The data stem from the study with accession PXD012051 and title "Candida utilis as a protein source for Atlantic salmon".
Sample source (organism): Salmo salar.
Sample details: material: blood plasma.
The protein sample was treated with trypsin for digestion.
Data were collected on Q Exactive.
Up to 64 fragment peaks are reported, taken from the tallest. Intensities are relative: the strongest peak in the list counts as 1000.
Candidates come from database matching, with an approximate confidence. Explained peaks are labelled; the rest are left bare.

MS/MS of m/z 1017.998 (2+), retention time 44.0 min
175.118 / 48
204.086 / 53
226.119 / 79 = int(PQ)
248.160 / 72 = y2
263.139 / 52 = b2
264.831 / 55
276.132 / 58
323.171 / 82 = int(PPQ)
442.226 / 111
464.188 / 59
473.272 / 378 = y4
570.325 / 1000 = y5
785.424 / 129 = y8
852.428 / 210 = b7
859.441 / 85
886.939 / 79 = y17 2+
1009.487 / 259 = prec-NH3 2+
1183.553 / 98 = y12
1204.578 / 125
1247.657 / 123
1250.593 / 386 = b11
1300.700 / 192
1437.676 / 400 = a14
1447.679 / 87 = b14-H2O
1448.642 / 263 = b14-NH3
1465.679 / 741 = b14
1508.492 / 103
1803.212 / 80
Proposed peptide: YVFQASRPGEDAGSPPQTK
Conf.: 0.90
Modified residues: none; Share of listed intensity explained: 80%; Bonds covered: 6 of 18; Measured neutral mass: 2033.981 Da; Peptide ends: one end was not made by the enzyme; Residues the ladder does not order: Y1-V2, F3-R7, P8-D11, A12-S14, P16-Q17, T18-K19